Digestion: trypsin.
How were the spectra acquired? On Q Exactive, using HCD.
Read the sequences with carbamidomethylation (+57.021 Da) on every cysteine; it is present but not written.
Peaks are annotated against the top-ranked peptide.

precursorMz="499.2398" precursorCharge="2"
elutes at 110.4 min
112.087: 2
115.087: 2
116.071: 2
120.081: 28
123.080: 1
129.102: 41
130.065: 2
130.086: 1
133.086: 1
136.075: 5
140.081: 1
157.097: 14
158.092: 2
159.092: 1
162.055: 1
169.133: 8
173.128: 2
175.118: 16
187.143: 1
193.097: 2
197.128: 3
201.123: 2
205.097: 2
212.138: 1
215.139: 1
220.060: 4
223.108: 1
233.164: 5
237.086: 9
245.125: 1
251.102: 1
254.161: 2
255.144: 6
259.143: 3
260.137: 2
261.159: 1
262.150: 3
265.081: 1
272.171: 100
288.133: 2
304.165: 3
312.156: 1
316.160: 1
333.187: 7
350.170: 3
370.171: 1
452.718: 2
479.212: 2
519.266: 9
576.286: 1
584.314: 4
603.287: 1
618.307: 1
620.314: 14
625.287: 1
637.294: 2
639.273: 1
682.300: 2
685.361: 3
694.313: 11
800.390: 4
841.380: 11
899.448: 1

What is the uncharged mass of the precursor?
996.465 Da, obtained as 2 × (m/z − 1.00728).

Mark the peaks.
175.118 = y1 +R, 272.171 = y2 +P, 637.294 = y5 +SYD, 694.313 = y6 +G, 841.380 = y7 +F, 157.097 = b1 +(carb)-I, 304.165 = b2 +F, 158.092 = y1-NH3, 254.161 = y2-H2O, 255.144 = y2-NH3, 370.171 = y3-NH3, 129.102 = a1, 333.187 = a3, 205.097 = internal FG, 223.108 = internal SY-CO, 251.102 = internal SY, 112.087 = immonium R-NH3, 120.081 = immonium F, 136.075 = immonium Y

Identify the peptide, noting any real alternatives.
- (carb)-IFGSYDPR (90%)

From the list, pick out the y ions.
y1, y2, y5, y6 and y7.

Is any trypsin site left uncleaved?
The peptide contains none.

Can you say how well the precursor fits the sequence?
m/z calculated: 499.2405. Resulting error: -1.5 ppm.

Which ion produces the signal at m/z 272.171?
Ion: y2. m/z: 272.171. Corresponds to the last 2 residues (PR), charge 1+.